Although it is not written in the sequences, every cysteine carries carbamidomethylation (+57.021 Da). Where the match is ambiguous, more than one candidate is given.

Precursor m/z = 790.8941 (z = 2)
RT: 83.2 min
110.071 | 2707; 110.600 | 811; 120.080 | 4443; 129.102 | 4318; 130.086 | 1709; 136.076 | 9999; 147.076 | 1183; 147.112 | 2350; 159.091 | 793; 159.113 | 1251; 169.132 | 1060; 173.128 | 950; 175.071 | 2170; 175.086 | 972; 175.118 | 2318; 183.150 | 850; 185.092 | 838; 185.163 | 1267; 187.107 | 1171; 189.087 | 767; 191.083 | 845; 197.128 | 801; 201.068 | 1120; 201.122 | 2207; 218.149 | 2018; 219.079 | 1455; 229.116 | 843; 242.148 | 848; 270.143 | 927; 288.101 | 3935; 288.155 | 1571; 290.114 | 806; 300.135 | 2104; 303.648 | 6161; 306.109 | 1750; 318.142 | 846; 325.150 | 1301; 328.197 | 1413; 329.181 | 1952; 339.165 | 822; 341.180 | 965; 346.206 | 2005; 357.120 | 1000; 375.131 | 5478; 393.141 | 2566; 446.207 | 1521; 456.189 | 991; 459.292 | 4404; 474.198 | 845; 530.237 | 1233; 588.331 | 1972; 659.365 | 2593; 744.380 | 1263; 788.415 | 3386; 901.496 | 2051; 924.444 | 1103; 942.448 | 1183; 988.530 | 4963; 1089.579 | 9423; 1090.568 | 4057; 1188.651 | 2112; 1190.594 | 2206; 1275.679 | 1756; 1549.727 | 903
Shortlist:
#1 SSMSVTSLEAELQAK, 99%
PTMs: none; Formula: C65H113N17O26S; Calculated monoisotopic mass: 1579.7763 Da; Precursor mass error: -1.7 ppm; Bond coverage: 13 of 14; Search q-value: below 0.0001; From protein: Sideroflexin-1 (SFXN1, Q9H9B4); Location: 291-305; Taxon: Homo sapiens; Precursor neutral mass: 1579.774 Da; Stretches of unproven order: none
Fragment ions:
mz,ion
147.112,y1
218.149,y2
346.206,y3
459.292,y4
588.331,y5
659.365,y6
788.415,y7
901.496,y8
988.530,y9
1089.579,y10
1188.651,y11
1275.679,y12
175.071,b2
306.109,b3
393.141,b4
129.102,y1-H2O
130.086,y1-NH3
201.122,y2-NH3
328.197,y3-H2O
329.181,y3-NH3
288.101,b3-H2O
375.131,b4-H2O
474.198,b5-H2O
147.076,a2
159.113,int(SV-CO)
187.107,int(SV)
189.087,int(TS)
191.083,int(SM-CO)
201.068,int(SM-H2O)
219.079,int(SM)
242.148,int(LQ)
270.143,int(SVT-H2O)
288.155,int(SVT)

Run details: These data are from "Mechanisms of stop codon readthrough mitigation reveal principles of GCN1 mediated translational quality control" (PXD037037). Organisms in this study: Caenorhabditis elegans and Homo sapiens. The peptides result from digestion with trypsin. Acquisition: HCD on Q Exactive HF.